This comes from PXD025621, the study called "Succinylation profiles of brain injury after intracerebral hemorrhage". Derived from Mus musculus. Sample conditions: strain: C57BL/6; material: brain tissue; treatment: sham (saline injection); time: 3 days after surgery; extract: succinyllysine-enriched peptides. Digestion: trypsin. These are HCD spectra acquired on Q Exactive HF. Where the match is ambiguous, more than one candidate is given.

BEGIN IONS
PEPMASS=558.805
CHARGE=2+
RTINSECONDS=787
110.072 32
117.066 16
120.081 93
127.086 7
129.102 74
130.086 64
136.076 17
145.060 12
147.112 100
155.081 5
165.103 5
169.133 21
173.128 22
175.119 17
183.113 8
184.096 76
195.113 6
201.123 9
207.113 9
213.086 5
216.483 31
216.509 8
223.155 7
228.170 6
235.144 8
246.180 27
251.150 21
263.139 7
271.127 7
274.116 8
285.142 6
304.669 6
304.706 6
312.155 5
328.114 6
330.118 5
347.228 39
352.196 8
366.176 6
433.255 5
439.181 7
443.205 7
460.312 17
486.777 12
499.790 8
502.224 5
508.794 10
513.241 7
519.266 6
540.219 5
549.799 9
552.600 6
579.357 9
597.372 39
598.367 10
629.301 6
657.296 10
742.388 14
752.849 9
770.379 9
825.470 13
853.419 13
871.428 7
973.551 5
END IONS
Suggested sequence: GSFK(succ)HLTVK
Match probability: 90%
Modified residues: succinylation on K4; Formula: C51H81N13O15; Calculated mass: 1115.5975 Da; Intensity explained: 67%; Cleavages seen: 6 of 8
Fragment ions: y1+ 147.11 | Imm-F 120.08 | y1-H2O+ 129.10 | y1-NH3+ 130.09 | y5+ 597.37 | y3+ 347.23 | Imm-H 110.07 | y2+ 246.18 | internal-TV-CO 173.13 | internal-HL 251.15 | y4+ 460.31 | a2+ 117.07 | a6+ 742.39 | b7-H2O+ 853.42 | y7++ 486.78 | b2+ 145.06 | b5+ 657.30 | b6+ 770.38 | y5-H2O+ 579.36 | precursor-H2O++ 549.80 | internal-TV 201.12 | internal-HLT 352.20 | b3-H2O+ 274.12 | internal-TV-H2O 183.11 | internal-HL-CO 223.16 | internal-FK(succ)H 513.24 | b7+ 871.43 | y2-H2O+ 228.17 | internal-K(succ)H 366.18 | a5+ 629.30 | b4-H2O+ 502.22